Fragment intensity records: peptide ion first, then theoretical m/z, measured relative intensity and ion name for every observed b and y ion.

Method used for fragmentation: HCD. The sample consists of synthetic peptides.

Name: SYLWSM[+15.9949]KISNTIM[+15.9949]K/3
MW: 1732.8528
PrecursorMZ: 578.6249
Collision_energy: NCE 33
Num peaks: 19
147.1128 442 y1
251.1026 999 b2
294.1482 369 y2
364.1867 147 b3
407.2323 45 y3
475.7706 117 y8 2+
508.2799 67 y4
549.2883 115 y9 2+
550.2660 56 b4
592.8043 395 y10 2+
622.3229 150 y5
664.3212 71 b11 2+
685.8440 413 y11 2+
709.3549 342 y6
742.3860 330 y12 2+
822.4390 173 y7
823.9177 60 y13 2+
950.5339 106 y8
1184.6013 62 y10

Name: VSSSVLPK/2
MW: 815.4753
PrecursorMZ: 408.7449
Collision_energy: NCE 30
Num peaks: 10
147.1128 73 y1
187.1077 217 b2
244.1656 999 y2
274.1397 117 b3
357.2496 171 y3
361.1718 106 b4
456.3181 41 y4
543.3501 77 y5
630.3821 381 y6
717.4141 574 y7

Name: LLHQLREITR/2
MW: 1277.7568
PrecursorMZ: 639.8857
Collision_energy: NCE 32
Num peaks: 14
175.1190 857 y1
227.1754 46 b2
364.2343 267 b3
389.2507 205 y3
458.2722 45 y7 2+
492.2929 111 b4
518.2933 999 y4
526.8016 408 y8 2+
583.3436 107 y9 2+
761.4781 39 b6
890.5207 122 b7
915.5370 38 y7
1003.6047 40 b8
1104.6523 123 b9